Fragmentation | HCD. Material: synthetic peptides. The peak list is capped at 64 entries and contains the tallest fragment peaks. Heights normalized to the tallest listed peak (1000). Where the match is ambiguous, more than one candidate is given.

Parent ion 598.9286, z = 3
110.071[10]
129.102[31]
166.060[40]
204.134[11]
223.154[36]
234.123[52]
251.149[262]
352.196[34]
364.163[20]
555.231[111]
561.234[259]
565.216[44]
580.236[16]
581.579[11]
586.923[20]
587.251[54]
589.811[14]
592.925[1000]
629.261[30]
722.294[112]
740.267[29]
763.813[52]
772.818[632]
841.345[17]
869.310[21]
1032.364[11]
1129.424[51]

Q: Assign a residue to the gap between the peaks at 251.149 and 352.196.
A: The residue matching the gap of 101.047 is threonine (T), residue mass 101.048.

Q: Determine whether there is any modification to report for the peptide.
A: The answer is yes: carbamidomethylation on C10 and carbamidomethylation on C13.

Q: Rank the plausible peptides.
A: LHTGEKPYEC[Carbamidomethyl]SEC[Carbamidomethyl]GK
Estimated confidence: very strong

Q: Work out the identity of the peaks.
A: 592.925 prec-H2O+++ | 772.818 y(13)++ | 251.149 b(2) | 561.234 y(14)+++ | 722.294 y(12)++ | 763.813 y(13)-H2O++ | 1129.424 y(9) | 565.216 y(9)++ | 223.154 a(2) | 352.196 b(3) | 129.102 y(1)-H2O | 629.261 y(10)++ | 740.267 y(6) | 869.310 y(7) | 364.163 y(3) | 841.345 y(14)++ | 580.236 y(5) | 204.134 y(2) | 1032.364 y(8) | 110.071 immonium H